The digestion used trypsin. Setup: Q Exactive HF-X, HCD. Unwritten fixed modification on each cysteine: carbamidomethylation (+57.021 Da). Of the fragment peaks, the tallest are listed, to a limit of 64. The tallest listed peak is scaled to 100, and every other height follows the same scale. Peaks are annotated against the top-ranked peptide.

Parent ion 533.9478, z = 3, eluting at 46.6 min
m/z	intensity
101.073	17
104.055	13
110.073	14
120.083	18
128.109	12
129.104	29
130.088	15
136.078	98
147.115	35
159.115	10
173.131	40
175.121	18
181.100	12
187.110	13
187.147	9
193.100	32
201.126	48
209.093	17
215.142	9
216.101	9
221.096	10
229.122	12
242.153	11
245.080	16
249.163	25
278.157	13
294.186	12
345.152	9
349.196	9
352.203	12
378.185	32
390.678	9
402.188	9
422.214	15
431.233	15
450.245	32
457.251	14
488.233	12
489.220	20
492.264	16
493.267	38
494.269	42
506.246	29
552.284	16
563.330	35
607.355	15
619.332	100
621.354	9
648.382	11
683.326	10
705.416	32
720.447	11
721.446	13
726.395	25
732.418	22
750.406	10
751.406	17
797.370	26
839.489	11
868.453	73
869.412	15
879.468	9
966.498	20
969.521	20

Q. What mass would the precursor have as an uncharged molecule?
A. Result 1598.822 Da; calc: (m/z − 1.00728) × 3.

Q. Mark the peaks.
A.
- 147.115: y1+ +K
- 378.185: y3+ +CA
- 506.246: y4+ +Q
- 619.332: y5+ +L
- 732.418: y6+ +I
- 215.142: b2+ +TI
- 352.203: b3+ +H
- 552.284: b5+ +AE
- 683.326: b6+ +M
- 797.370: b7+ +N
- 129.104: y1-H2O+
- 130.088: y1-NH3+
- 201.126: y2-NH3+
- 488.233: y4-H2O+
- 489.220: y4-NH3+
- 390.678: b7-NH3++
- 187.147: a2+
- 402.188: internal-LQC
- 101.073: imm Q
- 104.055: imm M
- 110.073: imm H

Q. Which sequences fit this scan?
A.
1) TIHAEMNAILQCAK (prob. 99%)

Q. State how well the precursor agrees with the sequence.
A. Error +19.2 ppm vs. calculated m/z 533.9376.

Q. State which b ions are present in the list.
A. b2, b3, b5, b6 and b7.

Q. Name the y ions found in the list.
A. y1, y3, y4, y5 and y6.

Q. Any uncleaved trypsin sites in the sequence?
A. No, none.